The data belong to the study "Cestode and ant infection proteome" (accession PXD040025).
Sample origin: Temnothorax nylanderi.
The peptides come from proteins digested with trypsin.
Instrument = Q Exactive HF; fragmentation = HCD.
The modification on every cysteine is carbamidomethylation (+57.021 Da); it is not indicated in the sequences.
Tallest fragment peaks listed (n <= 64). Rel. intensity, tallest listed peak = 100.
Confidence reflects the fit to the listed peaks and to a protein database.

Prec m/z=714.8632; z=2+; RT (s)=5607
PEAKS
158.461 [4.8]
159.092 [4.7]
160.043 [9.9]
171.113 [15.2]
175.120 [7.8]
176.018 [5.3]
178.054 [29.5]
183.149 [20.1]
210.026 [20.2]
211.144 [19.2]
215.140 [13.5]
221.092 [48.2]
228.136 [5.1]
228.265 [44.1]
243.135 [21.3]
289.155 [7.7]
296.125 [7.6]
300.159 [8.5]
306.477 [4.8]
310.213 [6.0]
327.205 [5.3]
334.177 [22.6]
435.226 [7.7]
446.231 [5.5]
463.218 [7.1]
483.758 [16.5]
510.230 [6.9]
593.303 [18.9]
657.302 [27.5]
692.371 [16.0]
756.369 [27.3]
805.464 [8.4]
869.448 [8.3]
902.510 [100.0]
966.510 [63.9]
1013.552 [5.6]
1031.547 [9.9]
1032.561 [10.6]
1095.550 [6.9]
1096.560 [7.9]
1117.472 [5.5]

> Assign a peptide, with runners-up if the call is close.
- YGLEPLVFTM[+15.9949]SR, 99%

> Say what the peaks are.
y1 = 175.120, y4 = 510.230, y5 = 657.302, y6 = 756.369, y7 = 869.448, y7²⁺ = 435.226, y8 = 966.510, y8²⁺ = 483.758, y9 = 1095.550, b2 = 221.092, b3 = 334.177, b4 = 463.218, y5-CH4SO = 593.303, y6-CH4SO = 692.371, y8-CH4SO = 902.510, y9-CH4SO = 1031.547, internal-PLV = 310.213, y9 M+1 = 1096.560

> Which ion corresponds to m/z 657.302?
Identity of m/z 657.302: y5 - the last 5 residues (FTMSR), charge 1+.

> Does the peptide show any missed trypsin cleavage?
No site was missed.

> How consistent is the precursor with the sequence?
The error is 0.0 ppm relative to the theoretical m/z of 714.8632.

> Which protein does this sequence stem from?
Neprilysin-like (LOC112455525, A0A6J1PVN0, Temnothorax curvispinosus), residues 156 to 167; number of other genes with the same peptide: 3.